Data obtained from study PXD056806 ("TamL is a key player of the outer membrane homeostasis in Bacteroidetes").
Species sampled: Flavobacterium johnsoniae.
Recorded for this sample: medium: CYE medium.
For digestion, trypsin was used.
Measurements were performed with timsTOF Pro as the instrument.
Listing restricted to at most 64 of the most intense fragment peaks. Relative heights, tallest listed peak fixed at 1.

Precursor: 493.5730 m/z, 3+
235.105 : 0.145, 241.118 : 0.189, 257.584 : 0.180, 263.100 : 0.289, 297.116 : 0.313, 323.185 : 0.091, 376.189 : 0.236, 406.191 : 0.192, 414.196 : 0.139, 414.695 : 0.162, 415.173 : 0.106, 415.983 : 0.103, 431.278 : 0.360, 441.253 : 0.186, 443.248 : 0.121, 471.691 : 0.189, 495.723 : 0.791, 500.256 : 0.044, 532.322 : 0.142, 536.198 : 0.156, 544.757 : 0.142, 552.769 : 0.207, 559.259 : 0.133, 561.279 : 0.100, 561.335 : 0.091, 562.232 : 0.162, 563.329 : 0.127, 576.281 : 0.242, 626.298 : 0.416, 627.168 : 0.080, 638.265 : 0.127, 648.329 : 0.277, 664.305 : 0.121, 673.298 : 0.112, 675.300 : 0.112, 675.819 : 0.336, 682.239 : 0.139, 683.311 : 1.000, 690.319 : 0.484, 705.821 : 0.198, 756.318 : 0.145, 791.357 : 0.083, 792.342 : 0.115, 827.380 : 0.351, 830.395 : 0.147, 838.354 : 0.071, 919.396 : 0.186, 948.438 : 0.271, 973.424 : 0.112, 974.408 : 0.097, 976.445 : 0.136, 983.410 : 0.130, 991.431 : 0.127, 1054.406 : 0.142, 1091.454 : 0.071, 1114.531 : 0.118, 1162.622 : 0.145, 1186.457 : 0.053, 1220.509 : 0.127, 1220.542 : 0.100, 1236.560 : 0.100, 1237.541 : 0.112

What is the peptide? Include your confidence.
LDFLYHNWNEK [99%]

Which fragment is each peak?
[(376.189, "b3"), (414.196, "y6++"), (415.173, "internal YHN"), (495.723, "y7++"), (559.259, "y4-NH3"), (561.279, "internal FLYH"), (576.281, "y4"), (673.298, "y5-NH3"), (683.311, "y10++"), (690.319, "y5"), (827.380, "y6"), (973.424, "y7-NH3")]

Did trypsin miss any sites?
The peptide contains none.

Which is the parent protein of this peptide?
Ribosomal RNA small subunit methyltransferase G (rsmG, A5FJ42), residues 22 to 32.

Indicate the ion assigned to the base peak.
Ion: y10++. m/z: 683.311. Corresponds to the last 10 residues (DFLYHNWNEK), charge 2+.